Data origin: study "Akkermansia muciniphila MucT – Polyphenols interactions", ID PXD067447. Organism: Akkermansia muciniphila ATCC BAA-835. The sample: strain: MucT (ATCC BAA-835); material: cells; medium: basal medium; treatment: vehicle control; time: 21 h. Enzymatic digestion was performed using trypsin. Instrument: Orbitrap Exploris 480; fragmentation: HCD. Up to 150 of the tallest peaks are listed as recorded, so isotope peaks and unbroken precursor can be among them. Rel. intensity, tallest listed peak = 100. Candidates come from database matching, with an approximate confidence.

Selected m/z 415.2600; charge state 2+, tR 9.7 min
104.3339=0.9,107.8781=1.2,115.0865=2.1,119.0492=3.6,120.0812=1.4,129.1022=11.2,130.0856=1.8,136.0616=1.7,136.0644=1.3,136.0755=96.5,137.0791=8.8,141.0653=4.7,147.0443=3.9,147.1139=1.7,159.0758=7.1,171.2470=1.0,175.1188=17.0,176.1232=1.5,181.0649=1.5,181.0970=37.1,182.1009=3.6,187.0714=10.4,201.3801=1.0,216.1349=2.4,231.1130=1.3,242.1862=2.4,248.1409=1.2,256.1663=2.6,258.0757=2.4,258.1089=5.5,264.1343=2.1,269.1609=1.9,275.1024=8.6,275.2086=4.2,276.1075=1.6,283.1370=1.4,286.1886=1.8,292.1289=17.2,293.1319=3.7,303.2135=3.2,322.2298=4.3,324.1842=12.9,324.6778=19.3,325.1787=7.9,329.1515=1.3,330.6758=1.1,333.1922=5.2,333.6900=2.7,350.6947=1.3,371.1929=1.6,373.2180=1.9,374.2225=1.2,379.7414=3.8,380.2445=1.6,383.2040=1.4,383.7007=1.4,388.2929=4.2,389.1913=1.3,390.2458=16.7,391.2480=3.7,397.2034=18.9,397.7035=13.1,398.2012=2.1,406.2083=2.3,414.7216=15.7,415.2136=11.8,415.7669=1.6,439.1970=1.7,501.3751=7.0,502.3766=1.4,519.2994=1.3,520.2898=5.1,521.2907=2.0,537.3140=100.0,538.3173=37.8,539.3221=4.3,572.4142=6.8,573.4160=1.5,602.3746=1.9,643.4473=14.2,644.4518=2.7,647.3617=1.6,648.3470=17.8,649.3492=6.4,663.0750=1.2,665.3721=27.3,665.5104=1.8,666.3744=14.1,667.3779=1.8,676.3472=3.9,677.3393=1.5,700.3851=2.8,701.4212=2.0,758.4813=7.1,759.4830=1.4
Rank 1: ADAALLKK (0.90)
Mass error: -1.8 ppm
Bonds covered: 7 of 7
Protein's organism: Akkermansia muciniphila
Observed mass: 828.505 Da
Residues the ladder does not order: none
Annotated peaks:
ion	m/z
y1	147.1139
y2	275.2086
y3	388.2929
y4	501.3751
y5	572.4142
y6	643.4473
y6(2+)	322.2298
y7	758.4813
y7(2+)	379.7414
b2	187.0714
b3	258.1089
b4	329.1515
y1-18	129.1022
y1-17	130.0856
b6-18	537.3140
a2	159.0758
y7(2+) M+1	380.2445
y4 M+1	502.3766
b6-18 M+1	538.3173
b6-18 M+2	539.3221
y5 M+1	573.4160
y6 M+1	644.4518
y7 M+1	759.4830